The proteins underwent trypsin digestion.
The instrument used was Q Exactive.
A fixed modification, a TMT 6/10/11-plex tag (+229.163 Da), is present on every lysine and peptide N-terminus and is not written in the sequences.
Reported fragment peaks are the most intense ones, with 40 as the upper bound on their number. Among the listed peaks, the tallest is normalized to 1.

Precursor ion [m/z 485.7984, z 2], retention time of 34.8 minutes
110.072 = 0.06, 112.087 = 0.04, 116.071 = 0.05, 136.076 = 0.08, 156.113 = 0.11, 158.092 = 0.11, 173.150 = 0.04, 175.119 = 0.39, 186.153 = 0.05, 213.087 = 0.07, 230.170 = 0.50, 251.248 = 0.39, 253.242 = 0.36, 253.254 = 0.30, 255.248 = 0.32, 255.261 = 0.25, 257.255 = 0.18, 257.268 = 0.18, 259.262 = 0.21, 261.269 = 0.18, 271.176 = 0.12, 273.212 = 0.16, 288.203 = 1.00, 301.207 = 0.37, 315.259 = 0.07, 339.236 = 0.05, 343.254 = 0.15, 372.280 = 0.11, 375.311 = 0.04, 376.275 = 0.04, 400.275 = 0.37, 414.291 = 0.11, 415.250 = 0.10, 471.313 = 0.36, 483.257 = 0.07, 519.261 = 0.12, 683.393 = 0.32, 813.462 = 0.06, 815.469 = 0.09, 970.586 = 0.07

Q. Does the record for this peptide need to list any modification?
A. Modifications to report: none.

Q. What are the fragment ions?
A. {"175.12": "y_1 +R", "288.20": "y_2 +L", "301.21": "b_1 +A", "400.28": "b_2 +V", "471.31": "b_3 +A", "683.39": "b_5 +PD", "158.09": "y_1-NH3", "271.18": "y_2-NH3", "483.26": "y_4-NH3", "273.21": "a_1", "372.28": "a_2", "970.59": "parent", "213.09": "int. PD", "112.09": "imm R-NH3", "230.17": "whole tag"}

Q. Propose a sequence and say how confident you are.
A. AVAPDLR - confident

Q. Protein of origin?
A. AB hydrolase-1 domain-containing protein (KIW84_030580, A0A9D4XPR0, Pisum sativum), residues 98 to 104; it is shared, with other genes numbering 8.

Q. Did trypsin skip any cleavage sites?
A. There are none.

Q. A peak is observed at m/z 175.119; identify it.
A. m/z 175.119, ion y_1, the last residue (R), charge 1+.

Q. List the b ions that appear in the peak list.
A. b1, b2, b3 and b5.